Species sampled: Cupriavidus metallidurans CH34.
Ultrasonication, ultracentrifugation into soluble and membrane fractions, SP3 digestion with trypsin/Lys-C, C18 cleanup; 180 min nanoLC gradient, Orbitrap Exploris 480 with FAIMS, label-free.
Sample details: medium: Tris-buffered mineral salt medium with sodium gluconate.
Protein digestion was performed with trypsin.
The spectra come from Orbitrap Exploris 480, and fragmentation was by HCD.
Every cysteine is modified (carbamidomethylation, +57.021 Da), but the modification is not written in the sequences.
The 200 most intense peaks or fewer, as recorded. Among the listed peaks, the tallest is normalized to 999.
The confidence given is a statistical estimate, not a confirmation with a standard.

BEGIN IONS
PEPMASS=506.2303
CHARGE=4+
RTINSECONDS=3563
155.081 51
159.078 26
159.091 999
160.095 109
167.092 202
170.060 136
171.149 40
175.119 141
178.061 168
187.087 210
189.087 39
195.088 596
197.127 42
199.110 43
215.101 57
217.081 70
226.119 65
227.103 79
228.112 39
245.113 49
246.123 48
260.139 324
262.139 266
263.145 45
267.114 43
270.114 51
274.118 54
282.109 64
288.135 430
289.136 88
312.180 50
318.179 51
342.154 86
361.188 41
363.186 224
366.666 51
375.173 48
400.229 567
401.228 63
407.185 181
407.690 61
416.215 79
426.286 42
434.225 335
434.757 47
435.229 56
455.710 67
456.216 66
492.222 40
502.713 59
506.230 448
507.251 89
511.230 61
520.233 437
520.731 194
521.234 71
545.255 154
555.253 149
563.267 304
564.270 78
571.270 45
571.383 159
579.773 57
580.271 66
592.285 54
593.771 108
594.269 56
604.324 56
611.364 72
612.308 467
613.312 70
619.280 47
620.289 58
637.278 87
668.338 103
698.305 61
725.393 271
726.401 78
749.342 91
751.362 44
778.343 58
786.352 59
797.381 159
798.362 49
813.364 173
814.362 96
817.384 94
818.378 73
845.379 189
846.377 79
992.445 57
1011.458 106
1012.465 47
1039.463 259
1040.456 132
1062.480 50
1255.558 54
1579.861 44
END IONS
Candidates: {"GHFGREEPEFSWEATDK": "99%"}
PTMs: none
Theoretical neutral mass: 2020.8915 Da
Precursor mass error: +0.3 ppm
Bonds covered: 11 of 16
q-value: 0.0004
Protein: S-adenosylmethionine synthase (metK, Q1LS34)
Taxon: Cupriavidus metallidurans
Neutral mass: 2020.892 Da
Order not shown by the fragments: G1-H2, G4-E7, D16-K17
Fragment annotation: y2 at 262.139; y3 at 363.186; y4 at 434.225; y5 at 563.267; y6 at 749.342; y6^2 at 375.173; y8^2 at 492.222; b2 at 195.088; b3 at 342.154; b7 at 813.364; b7^2 at 407.185; b8^2 at 455.710; b9 at 1039.463; b9^2 at 520.233; b10^2 at 593.771; b11^2 at 637.278; y2-17 at 245.113; y4-18 at 416.215; y5-18 at 545.255; y6-17^2 at 366.666; y7-18 at 818.378; b9-18^2 at 511.230; b11-18 at 1255.558; a2 at 167.092; a9 at 1011.458; parent^4 at 506.230; int(TD-28) at 189.087; int(TD) at 217.081; int(EP) at 227.103; int(SW-28) at 246.123; int(SW) at 274.118; immonium W at 159.091; immonium W 13C at 160.095; y2 13C at 263.145; b7^2 13C at 407.690; y4 13C at 435.229; b8^2 13C at 456.216; b9^2 13C at 520.731; b9^2 13C2 at 521.234; y5 13C at 564.270; b10^2 13C at 594.269; b7 13C at 814.362; a9 13C at 1012.465